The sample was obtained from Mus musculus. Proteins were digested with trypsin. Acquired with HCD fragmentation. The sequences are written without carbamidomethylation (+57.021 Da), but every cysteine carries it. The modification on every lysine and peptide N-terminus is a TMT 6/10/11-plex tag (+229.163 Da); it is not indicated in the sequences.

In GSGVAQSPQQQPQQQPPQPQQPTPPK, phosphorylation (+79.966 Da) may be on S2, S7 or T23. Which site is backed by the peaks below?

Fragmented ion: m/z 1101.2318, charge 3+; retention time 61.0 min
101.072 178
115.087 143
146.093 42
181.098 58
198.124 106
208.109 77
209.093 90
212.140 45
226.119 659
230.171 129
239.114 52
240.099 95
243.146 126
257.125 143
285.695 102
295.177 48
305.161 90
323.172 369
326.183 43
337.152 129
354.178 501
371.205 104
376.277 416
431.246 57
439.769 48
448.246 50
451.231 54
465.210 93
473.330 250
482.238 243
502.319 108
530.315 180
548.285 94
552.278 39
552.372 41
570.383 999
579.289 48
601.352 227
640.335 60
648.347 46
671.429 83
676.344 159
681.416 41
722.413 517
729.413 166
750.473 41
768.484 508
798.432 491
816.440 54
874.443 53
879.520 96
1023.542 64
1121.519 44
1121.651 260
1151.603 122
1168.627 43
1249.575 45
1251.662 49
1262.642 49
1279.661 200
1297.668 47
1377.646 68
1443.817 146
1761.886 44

The assignment to S7 agrees with b4 at 530.315, b5 at 601.352 and b6 at 729.413, while the assignment to S2 does not. Modification at S7 explains y11++ at 722.413, y5 at 768.484 and y8 at 1121.651; modification at T23 does not. S7 is the modified position, so the peptide reads GSGVAQS(+79.97)PQQQPQQQPPQPQQPTPPK.

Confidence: confident
Peak identities: 101.072: imm(Q) | 198.124: int. PQ-CO | 226.119: int. PQ | 230.171: whole tag | 257.125: int. QQ | 285.695: y3++ | 323.172: int. QPP | 354.178: int. PQQ | 376.277: y1 | 431.246: b3 | 439.769: y6-H2O++ | 451.231: int. QQPP | 473.330: y2 | 482.238: int. PQQQ | 502.319: a4 | 530.315: b4 | 548.285: int. PPQPQ | 552.278: int. PQQPT | 552.372: y3-H2O | 570.383: y3 | 579.289: int. PQQQP | 601.352: b5 | 671.429: y4 | 676.344: int. PQQQPP | 722.413: y11++ | 729.413: b6 | 750.473: y5-H2O | 768.484: y5 | 798.432: b7-H3PO4 | 879.520: y6-NH3 | 1023.542: b9-H3PO4 | 1121.519: b9 | 1121.651: y8 | 1151.603: b10-H3PO4 | 1249.575: b10 | 1279.661: b11-H3PO4 | 1377.646: b11 | 1443.817: y11